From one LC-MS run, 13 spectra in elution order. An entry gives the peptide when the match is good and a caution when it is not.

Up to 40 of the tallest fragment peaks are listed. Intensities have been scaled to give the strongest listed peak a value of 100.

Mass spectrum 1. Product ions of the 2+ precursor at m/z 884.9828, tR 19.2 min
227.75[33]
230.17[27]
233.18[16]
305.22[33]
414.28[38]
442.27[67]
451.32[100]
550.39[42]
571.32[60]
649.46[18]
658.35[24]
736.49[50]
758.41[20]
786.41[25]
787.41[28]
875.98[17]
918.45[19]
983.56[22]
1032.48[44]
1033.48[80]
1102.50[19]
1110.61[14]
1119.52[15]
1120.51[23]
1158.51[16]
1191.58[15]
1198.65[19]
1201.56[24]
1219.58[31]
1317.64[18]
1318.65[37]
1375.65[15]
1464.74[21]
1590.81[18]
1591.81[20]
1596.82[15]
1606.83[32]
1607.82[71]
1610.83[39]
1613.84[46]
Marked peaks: y1 at 451.32, b6 isotope at 1033.48, b1 at 442.27, b2 at 571.32, y4 at 736.49, b6 at 1032.48, y2 at 550.39, a1 at 414.28, b9 isotope at 1318.65, whole tag at 305.22, b4 at 786.41, b8-NH3 at 1201.56, b3 at 658.35, b7 isotope at 1120.51, a4 at 758.41, b7-NH3 at 1102.50, b9 at 1317.64, y3 at 649.46, precursor-NH3++ at 875.98, b7 at 1119.52, y7 at 1110.61
Top candidate: (+304.21)-HESQMDSVVK(+304.21) isolated at M+1
Estimated probability: 99%
Also possible: none in contention
Modifications: a TMTpro tag on the N-terminus and a TMTpro tag on K10
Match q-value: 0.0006
Precursor neutral mass: 1767.951 Da (M+1 peak)

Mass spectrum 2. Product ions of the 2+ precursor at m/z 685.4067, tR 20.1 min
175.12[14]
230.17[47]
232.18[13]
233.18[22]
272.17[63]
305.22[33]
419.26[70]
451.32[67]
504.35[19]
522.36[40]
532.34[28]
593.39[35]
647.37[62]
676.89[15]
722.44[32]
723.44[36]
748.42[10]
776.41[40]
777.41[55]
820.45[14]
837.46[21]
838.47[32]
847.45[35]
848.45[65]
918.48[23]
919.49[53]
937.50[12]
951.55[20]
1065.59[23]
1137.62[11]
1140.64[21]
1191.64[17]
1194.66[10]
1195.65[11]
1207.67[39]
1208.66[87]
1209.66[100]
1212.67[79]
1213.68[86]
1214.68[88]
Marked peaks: b1 at 419.26, y1 at 451.32, b5 isotope at 848.45, b3 at 647.37, b4 isotope at 777.41, b6 isotope at 919.49, y2 at 522.36, b4 at 776.41, y4 isotope at 723.44, y3 at 593.39, b5 at 847.45, whole tag at 305.22, y4 at 722.44, y5 isotope at 838.47, b2 at 532.34, b6 at 918.48, y5 at 837.46, a2 at 504.35, a4 at 748.42
Top candidate: (+304.21)-NIDEAAK(+304.21) isolated at M+1
Estimated probability: 99%
Also possible: none in contention
Modifications: a TMTpro tag on the N-terminus and a TMTpro tag on K7
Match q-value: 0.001
Precursor neutral mass: 1368.799 Da (M+1 peak)

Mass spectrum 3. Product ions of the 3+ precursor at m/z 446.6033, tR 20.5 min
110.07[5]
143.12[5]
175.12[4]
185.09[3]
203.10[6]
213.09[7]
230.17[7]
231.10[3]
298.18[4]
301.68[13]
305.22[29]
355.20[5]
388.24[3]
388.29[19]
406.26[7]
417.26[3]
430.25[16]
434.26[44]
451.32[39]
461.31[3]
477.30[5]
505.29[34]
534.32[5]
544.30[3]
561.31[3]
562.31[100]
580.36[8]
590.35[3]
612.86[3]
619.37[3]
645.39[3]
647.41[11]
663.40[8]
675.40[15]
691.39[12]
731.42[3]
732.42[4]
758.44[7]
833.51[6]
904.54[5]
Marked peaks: b3 at 562.31, b1 at 434.26, y1 at 451.32, b2 at 505.29, whole tag at 305.22, b4 at 675.40, a4 at 647.41, y2 at 580.36, y3 at 663.40, a1 at 406.26, internal-T(-18.01)E at 213.09, b5 at 758.44, y5 at 833.51, a2 at 477.30, a3 at 534.32, y6 at 904.54, internal-T(-18.01)E-CO at 185.09, y3-H2O at 645.39, y5++ at 417.26, b3-H2O at 544.30
Top candidate: (+304.21)-EAGIT(-18.01)EK(+304.21)
Estimated probability: 90%
Also possible: none in contention
Modifications: a TMTpro tag on the N-terminus, dehydration on T5 and a TMTpro tag on K7
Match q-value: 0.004
Precursor neutral mass: 1336.788 Da

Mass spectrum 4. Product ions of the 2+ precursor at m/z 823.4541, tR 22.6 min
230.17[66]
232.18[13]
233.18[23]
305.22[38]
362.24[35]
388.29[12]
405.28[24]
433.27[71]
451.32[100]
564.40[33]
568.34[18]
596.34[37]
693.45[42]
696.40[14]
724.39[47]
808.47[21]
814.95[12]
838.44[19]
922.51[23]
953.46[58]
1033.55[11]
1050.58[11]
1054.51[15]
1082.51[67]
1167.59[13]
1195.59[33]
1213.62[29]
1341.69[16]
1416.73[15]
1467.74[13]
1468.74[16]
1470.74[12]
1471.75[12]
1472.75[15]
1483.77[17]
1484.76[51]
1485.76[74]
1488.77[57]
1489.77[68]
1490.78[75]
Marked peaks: y1 at 451.32, b2 at 433.27, b7 at 1082.51, b6 at 953.46, b4 at 724.39, y3 at 693.45, whole tag at 305.22, b3 at 596.34, b1 at 362.24, b8 at 1195.59, y2 at 564.40, a2 at 405.28, y5 at 922.51, y4 at 808.47, b5 at 838.44, a3 at 568.34, a7 at 1054.51, a4 at 696.40, a8 at 1167.59, precursor-NH3++ at 814.95, y6 at 1050.58, y6-NH3 at 1033.55
Top candidate: (+304.21)-GAYQNN(+0.98)EIK(+304.21)
Estimated probability: 99%
Also possible: none in contention
Modifications: a TMTpro tag on the N-terminus, deamidation on N6 and a TMTpro tag on K9
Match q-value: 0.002
Precursor neutral mass: 1644.894 Da

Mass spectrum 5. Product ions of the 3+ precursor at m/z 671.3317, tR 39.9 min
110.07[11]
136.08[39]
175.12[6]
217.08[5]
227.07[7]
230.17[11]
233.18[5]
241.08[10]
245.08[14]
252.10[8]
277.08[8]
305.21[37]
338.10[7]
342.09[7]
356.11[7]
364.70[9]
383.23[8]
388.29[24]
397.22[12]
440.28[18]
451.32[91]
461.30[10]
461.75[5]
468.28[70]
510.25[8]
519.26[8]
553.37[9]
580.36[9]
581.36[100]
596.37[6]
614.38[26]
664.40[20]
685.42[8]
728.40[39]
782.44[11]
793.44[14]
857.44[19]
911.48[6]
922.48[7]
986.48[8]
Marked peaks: b2 at 581.36, y1 at 451.32, b1 at 468.28, b3 at 728.40, imm Y at 136.08, whole tag at 305.21, y2 at 614.38, b3-CH4SO at 664.40, b4 at 857.44, a1 at 440.28, internal-ED at 245.08, b4-CH4SO at 793.44, y4 at 782.44, a2 at 553.37, internal-M(+15.99)E at 277.08, y3 at 685.42, b5 at 986.48, internal-ED(-18.01) at 227.07, b5-CH4SO at 922.48, internal-DED(-18.01) at 342.09, y5 at 911.48, y2-H2O at 596.37, internal-ED-CO at 217.08
Top candidate: (+304.21)-YLM(+15.99)EEDED(-18.01)AYK(+304.21)
Estimated probability: 75%
Also possible: (+304.21)-YLM(+15.99)EEDE(-18.01)DAYK(+304.21) - 10%; (+304.21)-YLM(+15.99)EED(-18.01)EDAYK(+304.21) - 5%
The fragments leave the site open.
Precursor neutral mass: 2010.973 Da

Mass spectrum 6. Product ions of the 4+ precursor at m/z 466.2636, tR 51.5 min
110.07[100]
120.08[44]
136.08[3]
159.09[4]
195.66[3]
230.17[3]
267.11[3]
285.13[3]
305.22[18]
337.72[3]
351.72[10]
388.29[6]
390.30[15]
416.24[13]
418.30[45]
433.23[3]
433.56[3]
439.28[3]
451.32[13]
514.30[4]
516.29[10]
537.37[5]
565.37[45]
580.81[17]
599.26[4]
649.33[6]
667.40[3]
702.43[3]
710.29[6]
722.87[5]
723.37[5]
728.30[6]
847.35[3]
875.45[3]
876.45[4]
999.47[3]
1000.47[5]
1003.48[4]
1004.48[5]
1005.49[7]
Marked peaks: imm H at 110.07, b1 at 418.30, b2 at 565.37, imm F at 120.08, whole tag at 305.22, y7++ at 580.81, a1 at 390.30, y1 at 451.32, b4++ at 416.24, y6++ at 516.29, b3++ at 351.72, y8++ at 649.33, a2 at 537.37, y9++ isotope at 723.37, y9++ at 722.87, b6-H2O++ at 514.30, y8+++ isotope at 433.56, y8+++ at 433.23, internal-HE at 267.11, b3 at 702.43, internal-FH at 285.13
Top candidate: (+304.21)-IFHELTQTDK(+304.21) with a sodium ion in place of a proton (+21.982 Da) (unlocalised)
Estimated probability: 90%
Also possible: none in contention
Precursor neutral mass: 1861.025 Da

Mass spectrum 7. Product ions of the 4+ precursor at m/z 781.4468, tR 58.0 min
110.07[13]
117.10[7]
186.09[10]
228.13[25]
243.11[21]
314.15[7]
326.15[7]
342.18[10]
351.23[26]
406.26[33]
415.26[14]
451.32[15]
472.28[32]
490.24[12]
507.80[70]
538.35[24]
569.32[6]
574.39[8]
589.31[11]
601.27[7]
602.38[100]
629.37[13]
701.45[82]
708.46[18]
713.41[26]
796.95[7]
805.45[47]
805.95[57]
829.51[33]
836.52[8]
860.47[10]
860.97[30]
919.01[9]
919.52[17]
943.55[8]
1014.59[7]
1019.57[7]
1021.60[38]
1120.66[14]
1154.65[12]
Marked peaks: b3 at 602.38, b4 at 701.45, y13++ isotope at 805.95, y13++ at 805.45, y7 at 1021.60, b1 at 406.26, b5 at 829.51, y14-NH3++ at 860.97, y11++ at 713.41, internal-VQ at 228.13, y2 at 538.35, internal-QN at 243.11, y4 at 708.46, y15++ isotope at 919.52, y1 at 451.32, y8 at 1120.66, y9++ at 629.37, imm H at 110.07, b9-H2O at 1154.65, internal-PSPAH at 490.24, internal-PSPAHV at 589.31, internal-VQN at 342.18, y14-H2O++ at 860.47, internal-NA at 186.09, y15++ at 919.01, a3 at 574.39, y5 at 836.52, b6 at 943.55, y13-NH3++ at 796.95, internal-QNA at 314.15, b7 at 1014.59
Top candidate: (+304.21)-TPVVQNAASIVQPSPAHVGQQGLSK(+304.21) isolated at M+1
Estimated probability: 98%
Also possible: none in contention
Modifications: a TMTpro tag on the N-terminus and a TMTpro tag on K25
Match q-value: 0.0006
Precursor neutral mass: 3121.758 Da (M+1 peak)

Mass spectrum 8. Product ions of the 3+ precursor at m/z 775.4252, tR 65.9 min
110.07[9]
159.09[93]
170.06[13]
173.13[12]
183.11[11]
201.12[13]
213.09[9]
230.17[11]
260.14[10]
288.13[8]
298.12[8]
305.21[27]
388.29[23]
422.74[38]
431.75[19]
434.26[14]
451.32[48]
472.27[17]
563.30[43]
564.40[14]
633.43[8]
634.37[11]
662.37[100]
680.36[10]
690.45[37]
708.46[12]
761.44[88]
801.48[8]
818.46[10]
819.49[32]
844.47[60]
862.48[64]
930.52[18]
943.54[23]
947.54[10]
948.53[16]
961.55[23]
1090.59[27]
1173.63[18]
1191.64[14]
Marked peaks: b3 at 662.37, imm W at 159.09, b4 at 761.44, b5 at 862.48, b5-H2O at 844.47, y1 at 451.32, b2 at 563.30, y4 at 690.45, y5 at 819.49, whole tag at 305.21, b7 at 1090.59, b6-H2O at 943.54, b6 at 961.55, b8-H2O at 1173.63, y6-NH3 at 930.52, b1 at 434.26, y2 at 564.40, b8 at 1191.64, internal-VT at 201.12, internal-VT-CO at 173.13, a3 at 634.37, internal-S(-18.01)L at 183.11, y6 at 947.54, internal-TW-CO at 260.14, internal-TW at 288.13, y3 at 633.43, y5-H2O at 801.48
Top candidate: (+304.21)-EEVVTVETWQEGS(-18.01)LK(+304.21)
Estimated probability: 90%
Also possible: none in contention
Modifications: a TMTpro tag on the N-terminus, dehydration on S13 and a TMTpro tag on K15
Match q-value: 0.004
Precursor neutral mass: 2323.254 Da

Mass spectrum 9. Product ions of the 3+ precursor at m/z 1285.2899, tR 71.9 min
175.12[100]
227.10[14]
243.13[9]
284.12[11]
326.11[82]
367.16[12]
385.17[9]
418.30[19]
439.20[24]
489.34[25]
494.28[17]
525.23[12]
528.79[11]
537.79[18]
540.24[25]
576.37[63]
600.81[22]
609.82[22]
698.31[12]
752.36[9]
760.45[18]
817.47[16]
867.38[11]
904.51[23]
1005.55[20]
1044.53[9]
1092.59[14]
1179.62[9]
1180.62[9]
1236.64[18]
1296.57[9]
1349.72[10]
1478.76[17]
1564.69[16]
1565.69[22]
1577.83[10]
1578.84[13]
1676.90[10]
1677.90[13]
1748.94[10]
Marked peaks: y1 at 175.12, y2 at 326.11, b3 at 576.37, y4 at 540.24, b2 at 489.34, y3 at 439.20, b7 at 904.51, y16 isotope at 1565.69, b8 at 1005.55, b1 at 418.30, b11 at 1236.64, b5 at 760.45, b13 at 1478.76, b6 at 817.47, y16 at 1564.69, b9 at 1092.59, internal-PE at 227.10, b14 isotope at 1578.84, b15 isotope at 1677.90, y6 at 698.31, internal-PEG at 284.12, b12 at 1349.72, b14 at 1577.83, b15 at 1676.90, internal-PEGT at 385.17, b10 isotope at 1180.62, b10 at 1179.62, internal-LE at 243.13, y12 at 1296.57
Top candidate: (+304.21)-LASPSGSTSSGLEVVAPEGTSAPGGGPGTLDDSATIC(+47.98)R
Estimated probability: 90%
Also possible: none in contention
Modifications: a TMTpro tag on the N-terminus and trioxidation on C37
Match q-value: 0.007
Precursor neutral mass: 3852.848 Da

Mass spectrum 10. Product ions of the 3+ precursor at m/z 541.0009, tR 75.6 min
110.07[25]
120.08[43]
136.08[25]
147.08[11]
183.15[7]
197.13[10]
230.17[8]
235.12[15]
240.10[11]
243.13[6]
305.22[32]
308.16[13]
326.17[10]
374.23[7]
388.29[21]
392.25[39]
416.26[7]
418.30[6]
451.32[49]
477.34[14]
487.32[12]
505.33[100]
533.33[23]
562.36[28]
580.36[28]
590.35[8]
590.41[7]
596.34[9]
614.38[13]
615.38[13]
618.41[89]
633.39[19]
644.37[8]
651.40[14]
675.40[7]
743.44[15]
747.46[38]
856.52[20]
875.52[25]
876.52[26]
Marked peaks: no ion series assigned
Top candidate: unknown
Precursor neutral mass: 1619.981 Da

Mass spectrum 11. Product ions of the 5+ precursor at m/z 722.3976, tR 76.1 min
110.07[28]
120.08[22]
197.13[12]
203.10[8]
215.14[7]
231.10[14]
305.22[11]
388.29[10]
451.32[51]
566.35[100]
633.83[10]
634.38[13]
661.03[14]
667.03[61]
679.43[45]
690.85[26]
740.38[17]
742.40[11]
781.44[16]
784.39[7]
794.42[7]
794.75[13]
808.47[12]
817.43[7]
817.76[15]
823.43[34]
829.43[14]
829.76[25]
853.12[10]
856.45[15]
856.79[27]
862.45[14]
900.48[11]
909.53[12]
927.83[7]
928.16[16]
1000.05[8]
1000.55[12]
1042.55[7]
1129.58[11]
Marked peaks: y2 at 566.35, b12+++ at 667.03, y1 at 451.32, y3 at 679.43, imm H at 110.07, b9++ at 690.85, b17+++ isotope at 829.76, imm F at 120.08, b10++ at 740.38, b4 at 781.44, internal-TE at 231.10, b17+++ at 829.43, b18+++ at 862.45, b3 at 634.38, y4 at 808.47, b12++ isotope at 1000.55, y5 at 909.53, internal-LT-H2O at 197.13, b14+++ at 742.40, whole tag at 305.22, b7 at 1129.58, b8++ at 633.83, b12++ at 1000.05, internal-TE-CO at 203.10, internal-LT at 215.14, b6 at 1042.55
Top candidate: (+304.21)-ESIFFNSHNVSK(+304.21)PESSSVLTELDK(+304.21) isolated at M+1
Estimated probability: 99%
Also possible: none in contention
Modifications: a TMTpro tag on the N-terminus, a TMTpro tag on K12 and a TMTpro tag on K24
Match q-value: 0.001
Precursor neutral mass: 3606.952 Da (M+1 peak)

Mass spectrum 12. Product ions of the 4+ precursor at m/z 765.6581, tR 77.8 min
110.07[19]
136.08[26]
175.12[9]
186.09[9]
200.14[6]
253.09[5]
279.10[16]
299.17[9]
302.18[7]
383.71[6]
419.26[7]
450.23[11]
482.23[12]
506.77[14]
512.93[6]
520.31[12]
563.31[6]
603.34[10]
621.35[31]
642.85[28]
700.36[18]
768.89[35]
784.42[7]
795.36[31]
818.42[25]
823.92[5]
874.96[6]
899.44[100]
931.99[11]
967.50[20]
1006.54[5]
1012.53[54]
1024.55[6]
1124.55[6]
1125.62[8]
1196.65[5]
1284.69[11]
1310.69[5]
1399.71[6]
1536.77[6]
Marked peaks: b5 at 899.44, b6 at 1012.53, y11++ at 768.89, b3 at 621.35, y7 at 795.36, y9++ at 642.85, imm Y at 136.08, y12++ at 818.42, y15++ at 967.50, imm H at 110.07, y10++ at 700.36, internal-YD at 279.10, b2 at 520.31, y4 at 482.23, y9 at 1284.69, y14++ at 931.99, b3-H2O at 603.34, internal-IAN at 299.17, internal-AN at 186.09, y1 at 175.12, b7 at 1125.62, b4 at 784.42, b1 at 419.26, y11+++ at 512.93, y11 at 1536.77, y13++ at 874.96, y10 at 1399.71, b9 at 1310.69, b8 at 1196.65, internal-HD at 253.09
Top candidate: (+304.21)-NTTYDLIANIVHDGK(+304.21)PSEGSYR isolated at M+1
Estimated probability: 99%
Also possible: none in contention
Modifications: a TMTpro tag on the N-terminus and a TMTpro tag on K15
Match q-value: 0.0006
Precursor neutral mass: 3058.603 Da (M+1 peak)

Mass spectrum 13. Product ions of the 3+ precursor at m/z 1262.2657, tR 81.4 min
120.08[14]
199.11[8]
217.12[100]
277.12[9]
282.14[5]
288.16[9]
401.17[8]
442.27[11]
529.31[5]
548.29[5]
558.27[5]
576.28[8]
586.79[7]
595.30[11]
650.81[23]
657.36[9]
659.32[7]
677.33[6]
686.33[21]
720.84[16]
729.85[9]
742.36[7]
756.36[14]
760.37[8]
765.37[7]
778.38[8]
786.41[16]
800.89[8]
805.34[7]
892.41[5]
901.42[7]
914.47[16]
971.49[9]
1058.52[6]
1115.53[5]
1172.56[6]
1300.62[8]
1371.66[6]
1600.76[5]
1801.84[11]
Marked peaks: y2 at 217.12, b10++ at 650.81, b11++ at 686.33, b12-H2O++ at 720.84, b4 at 786.41, b5 at 914.47, b13-H2O++ at 756.36, imm F at 120.08, b1 at 442.27, b16 at 1801.84, b12++ at 729.85, b3 at 657.36, internal-FE at 277.12, y3 at 288.16, b6 at 971.49, b14++ at 800.89, b10 at 1300.62, internal-PTSD at 401.17, internal-PPSFF at 576.28, y2-H2O at 199.11, b9++ at 586.79, b13++ at 765.37, b16++ at 901.42, b7 at 1058.52, b9 at 1172.56, b11 at 1371.66, b11-H2O++ at 677.33, b14 at 1600.76, b16-H2O++ at 892.41, b2 at 529.31, internal-PPS at 282.14, b8 at 1115.53, b8++ at 558.27
Top candidate: (+304.21)-HSQEQGSGGQASAASNPPSFFTTPTSDGAFELAPT isolated at M+1
Estimated probability: 99%
Also possible: none in contention
Modifications: a TMTpro tag on the N-terminus
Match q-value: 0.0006
Precursor neutral mass: 3783.775 Da (M+1 peak)

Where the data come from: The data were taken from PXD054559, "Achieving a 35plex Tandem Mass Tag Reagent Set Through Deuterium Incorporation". The sample under study is from Homo sapiens. Proteins were subjected to digestion with trypsin. Ions fragmented via HCD.